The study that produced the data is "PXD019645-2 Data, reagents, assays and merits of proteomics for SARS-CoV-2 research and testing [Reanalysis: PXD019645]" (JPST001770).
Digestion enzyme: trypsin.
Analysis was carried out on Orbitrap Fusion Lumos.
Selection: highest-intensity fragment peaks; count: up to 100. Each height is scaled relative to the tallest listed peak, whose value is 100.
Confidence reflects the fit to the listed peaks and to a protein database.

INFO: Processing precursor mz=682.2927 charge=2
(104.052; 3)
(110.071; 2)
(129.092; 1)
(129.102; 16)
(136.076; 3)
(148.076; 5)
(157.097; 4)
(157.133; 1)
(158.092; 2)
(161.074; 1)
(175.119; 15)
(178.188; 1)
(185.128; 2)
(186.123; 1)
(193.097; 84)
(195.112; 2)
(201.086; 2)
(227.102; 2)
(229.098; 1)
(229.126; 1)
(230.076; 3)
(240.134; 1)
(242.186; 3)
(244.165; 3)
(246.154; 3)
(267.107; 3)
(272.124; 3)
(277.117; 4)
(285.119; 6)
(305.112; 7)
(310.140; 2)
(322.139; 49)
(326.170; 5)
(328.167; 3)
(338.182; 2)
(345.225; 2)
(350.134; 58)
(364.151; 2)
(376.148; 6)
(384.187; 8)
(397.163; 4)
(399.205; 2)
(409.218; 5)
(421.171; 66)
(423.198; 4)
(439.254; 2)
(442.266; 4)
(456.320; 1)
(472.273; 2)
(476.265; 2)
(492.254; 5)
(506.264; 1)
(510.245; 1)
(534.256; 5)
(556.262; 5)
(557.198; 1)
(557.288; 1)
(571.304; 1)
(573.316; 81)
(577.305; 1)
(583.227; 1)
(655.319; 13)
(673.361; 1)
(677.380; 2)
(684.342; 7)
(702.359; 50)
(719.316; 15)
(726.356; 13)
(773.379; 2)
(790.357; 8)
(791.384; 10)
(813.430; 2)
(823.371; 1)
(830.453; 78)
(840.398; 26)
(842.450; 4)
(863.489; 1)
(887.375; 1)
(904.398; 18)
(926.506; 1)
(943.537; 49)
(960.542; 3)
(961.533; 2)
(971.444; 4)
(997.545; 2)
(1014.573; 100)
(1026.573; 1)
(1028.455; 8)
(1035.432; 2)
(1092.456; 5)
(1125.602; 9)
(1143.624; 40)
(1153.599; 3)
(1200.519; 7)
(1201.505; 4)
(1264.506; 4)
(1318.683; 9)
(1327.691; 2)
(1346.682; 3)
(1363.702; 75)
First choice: VGDGMNAYM[Oxidation]AYR
How sure: 90%
Monoisotopic mass: 1362.5697 Da
Precursor error: +0.9 ppm
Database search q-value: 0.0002
Measured neutral mass: 1362.571 Da
Stretches of unproven order: Y8-M9
Marked peaks: 104.052 [imm. M], 129.102 [a2], 136.076 [imm. Y], 157.097 [b2], 158.092 [y1-NH3], 175.119 [y1], 272.124 [b3], 338.182 [y2], 409.218 [y3], 492.254 [y4-CH4SO], 557.198 [b6-NH3], 655.319 [y5-CH4SO], 719.316 [y5], 726.356 [y6-CH4SO], 790.357 [y6], 840.398 [y7-CH4SO], 887.375 [y7-NH3], 904.398 [y7], 971.444 [y8-CH4SO], 1028.455 [y9-CH4SO], 1035.432 [y8], 1092.456 [y9], 1264.506 [y11]